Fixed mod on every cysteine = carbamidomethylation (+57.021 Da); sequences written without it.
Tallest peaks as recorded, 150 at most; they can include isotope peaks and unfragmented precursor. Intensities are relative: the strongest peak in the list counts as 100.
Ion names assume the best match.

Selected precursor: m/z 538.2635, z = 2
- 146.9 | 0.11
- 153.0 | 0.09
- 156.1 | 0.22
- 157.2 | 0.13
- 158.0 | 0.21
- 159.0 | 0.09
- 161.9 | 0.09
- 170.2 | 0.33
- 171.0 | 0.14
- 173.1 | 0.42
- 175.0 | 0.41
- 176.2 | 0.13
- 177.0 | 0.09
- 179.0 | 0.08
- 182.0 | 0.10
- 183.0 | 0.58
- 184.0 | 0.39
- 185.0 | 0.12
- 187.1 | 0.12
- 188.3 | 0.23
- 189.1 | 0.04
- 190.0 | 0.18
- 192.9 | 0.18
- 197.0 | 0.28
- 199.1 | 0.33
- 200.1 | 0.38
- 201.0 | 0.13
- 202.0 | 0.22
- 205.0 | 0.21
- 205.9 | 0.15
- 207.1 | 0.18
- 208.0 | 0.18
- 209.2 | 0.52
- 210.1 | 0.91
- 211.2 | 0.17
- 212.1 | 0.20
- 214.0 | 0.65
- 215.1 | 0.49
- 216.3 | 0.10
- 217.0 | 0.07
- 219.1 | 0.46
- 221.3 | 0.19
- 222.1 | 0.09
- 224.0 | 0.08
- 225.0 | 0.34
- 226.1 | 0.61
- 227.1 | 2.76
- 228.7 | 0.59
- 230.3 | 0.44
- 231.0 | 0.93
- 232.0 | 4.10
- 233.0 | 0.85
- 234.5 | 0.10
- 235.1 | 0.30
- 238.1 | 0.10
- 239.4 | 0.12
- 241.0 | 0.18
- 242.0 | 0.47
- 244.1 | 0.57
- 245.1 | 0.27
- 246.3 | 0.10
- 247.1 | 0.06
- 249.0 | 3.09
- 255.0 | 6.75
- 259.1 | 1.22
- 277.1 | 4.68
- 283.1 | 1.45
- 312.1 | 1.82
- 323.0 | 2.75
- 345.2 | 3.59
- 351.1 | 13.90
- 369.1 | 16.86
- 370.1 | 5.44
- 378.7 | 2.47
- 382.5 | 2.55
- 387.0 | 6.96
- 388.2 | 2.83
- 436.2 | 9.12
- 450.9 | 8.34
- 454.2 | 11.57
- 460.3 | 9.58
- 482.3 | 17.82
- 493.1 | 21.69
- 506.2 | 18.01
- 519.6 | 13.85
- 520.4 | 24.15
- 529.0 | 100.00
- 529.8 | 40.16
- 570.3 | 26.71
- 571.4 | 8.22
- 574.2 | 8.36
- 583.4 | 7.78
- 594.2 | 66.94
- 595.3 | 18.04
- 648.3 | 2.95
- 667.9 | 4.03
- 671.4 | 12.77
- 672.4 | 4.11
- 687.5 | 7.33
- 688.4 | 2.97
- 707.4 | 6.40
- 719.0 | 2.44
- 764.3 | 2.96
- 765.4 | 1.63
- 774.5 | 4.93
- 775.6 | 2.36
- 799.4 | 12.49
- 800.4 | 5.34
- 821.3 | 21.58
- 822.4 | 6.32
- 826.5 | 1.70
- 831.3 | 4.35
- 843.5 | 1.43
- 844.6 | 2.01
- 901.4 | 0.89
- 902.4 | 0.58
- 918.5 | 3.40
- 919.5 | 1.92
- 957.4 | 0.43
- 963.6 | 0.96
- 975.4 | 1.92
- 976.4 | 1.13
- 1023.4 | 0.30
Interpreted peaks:
y(3): 436.2
y(4): 493.1
y(5): 594.2
y(6): 707.4
y(7): 764.3
y(8): 821.3
b(2): 255.0
b(4): 369.1
b(5): 482.3
b(6): 583.4
y(9)-H2O: 918.5
b(4)-H2O: 351.1
a(2): 227.1
a(5): 454.2
precursor-H2O(2+): 529.0
b(4) 13C: 370.1
y(5) 13C: 595.3
y(7) 13C: 765.4
y(8) 13C: 822.4
y(9)-H2O 13C: 919.5
First choice: (+26.02)-IDGGITGNM(+15.99)R
Match confidence: 90%
Modifications: an acetaldehyde adduct on the N-terminus and oxidation on M9
Explained intensity: 54%
Observed mass: 1074.512 Da
Order not shown by the fragments: I1-D2, N8-R10

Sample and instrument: Taxonomy: Homo sapiens. Sample details: strain: MCF-7; material: cells; extract: immunoprecipitate, in-gel trypsin digest. The protein sample was treated with trypsin for digestion. Expect fragment mass errors of up to 0.5 m/z.